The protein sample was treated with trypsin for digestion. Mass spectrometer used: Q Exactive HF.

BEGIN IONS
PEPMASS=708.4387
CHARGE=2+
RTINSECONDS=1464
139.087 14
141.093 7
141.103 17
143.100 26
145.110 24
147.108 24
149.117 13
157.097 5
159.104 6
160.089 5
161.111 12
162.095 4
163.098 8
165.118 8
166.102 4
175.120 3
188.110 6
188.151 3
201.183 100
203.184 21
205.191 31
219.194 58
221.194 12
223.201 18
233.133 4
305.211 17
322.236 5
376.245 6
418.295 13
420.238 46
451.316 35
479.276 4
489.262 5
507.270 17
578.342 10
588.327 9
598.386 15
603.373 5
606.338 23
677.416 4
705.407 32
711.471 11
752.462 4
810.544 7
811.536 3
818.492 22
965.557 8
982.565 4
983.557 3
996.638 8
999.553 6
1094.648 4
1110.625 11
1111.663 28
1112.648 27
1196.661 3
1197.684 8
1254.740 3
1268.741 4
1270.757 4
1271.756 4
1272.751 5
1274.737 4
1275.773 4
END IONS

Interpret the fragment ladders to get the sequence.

Precursor record: m/z 708.4387 | charge 2+ | neutral mass 1414.863 Da.

y ions read from the C-terminal end; the starting point is water plus a proton (19.018):
y1 451.316: +432.298 = K(+304.21)
y2 598.386: +147.070 = F
y3 711.471: +113.085 = L/I
y4 810.544: +99.073 = V
y 996.638: +186.094 = maybe W, or S + V; order not shown
Last y ion to MH+: 419.23 = D with the terminal +304.21

The b ions, taken from the N-terminus, build up from a proton (1.007):
b1 420.238: +419.231 = D with the terminal +304.21
b2 507.270: +87.032 = S
b3 606.338: +99.068 = V
b4 705.407: +99.069 = V
b5 818.492: +113.085 = L/I
b6 965.557: +147.065 = F
From the end of the b ladder to the whole peptide (MH+, less water): 432.30 = K(+304.21)

[iTRAQ8plex]-DSVVLFK[iTRAQ8plex], calculated mass 1414.865 Da, is the peptide that was matched. The masses do not tell L from I, so that choice is not read from the ladders.

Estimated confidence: 98%
Annotation:
420.238 → b1
451.316 → y1
705.407 → b4
606.338 → b3
818.492 → b5
305.211 → intact tag
507.270 → b2
598.386 → y2
711.471 → y3
578.342 → a3
588.327 → b3-H2O
965.557 → b6
996.638 → y6
810.544 → y4
489.262 → b2-H2O
479.276 → a2
677.416 → a4